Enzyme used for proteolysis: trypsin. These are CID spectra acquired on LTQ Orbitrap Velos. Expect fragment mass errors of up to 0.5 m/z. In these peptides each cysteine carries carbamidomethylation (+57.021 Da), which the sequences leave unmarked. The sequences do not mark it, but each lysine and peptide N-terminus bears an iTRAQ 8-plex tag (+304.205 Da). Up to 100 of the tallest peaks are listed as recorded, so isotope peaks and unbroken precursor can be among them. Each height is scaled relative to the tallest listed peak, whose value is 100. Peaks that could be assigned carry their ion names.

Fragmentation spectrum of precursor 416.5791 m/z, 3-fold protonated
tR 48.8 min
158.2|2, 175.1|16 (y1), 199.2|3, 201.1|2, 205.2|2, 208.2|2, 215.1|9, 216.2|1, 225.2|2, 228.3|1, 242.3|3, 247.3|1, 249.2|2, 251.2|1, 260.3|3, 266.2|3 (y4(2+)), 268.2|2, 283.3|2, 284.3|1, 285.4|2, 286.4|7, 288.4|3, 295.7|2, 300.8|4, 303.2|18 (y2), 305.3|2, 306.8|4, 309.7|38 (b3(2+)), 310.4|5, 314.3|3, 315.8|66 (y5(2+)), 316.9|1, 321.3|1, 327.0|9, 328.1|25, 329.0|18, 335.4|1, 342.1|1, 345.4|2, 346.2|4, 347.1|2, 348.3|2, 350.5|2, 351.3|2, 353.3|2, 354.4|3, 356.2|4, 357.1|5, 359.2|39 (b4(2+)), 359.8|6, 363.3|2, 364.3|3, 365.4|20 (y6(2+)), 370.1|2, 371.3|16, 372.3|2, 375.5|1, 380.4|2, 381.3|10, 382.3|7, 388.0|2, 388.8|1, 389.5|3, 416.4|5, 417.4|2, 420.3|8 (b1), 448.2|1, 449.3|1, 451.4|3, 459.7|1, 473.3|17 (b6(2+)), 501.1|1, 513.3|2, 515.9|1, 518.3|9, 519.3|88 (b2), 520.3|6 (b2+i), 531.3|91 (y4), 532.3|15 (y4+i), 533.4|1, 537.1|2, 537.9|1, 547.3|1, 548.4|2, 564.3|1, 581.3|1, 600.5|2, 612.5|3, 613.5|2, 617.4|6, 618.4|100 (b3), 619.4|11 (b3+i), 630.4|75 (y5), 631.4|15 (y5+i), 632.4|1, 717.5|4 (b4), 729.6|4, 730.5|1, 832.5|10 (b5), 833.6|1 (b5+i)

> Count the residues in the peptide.
The peptide has 8 residues.

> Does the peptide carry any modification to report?
No reportable modification.

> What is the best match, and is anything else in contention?
DVVVDIQR - 99%

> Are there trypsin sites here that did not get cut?
No site was missed.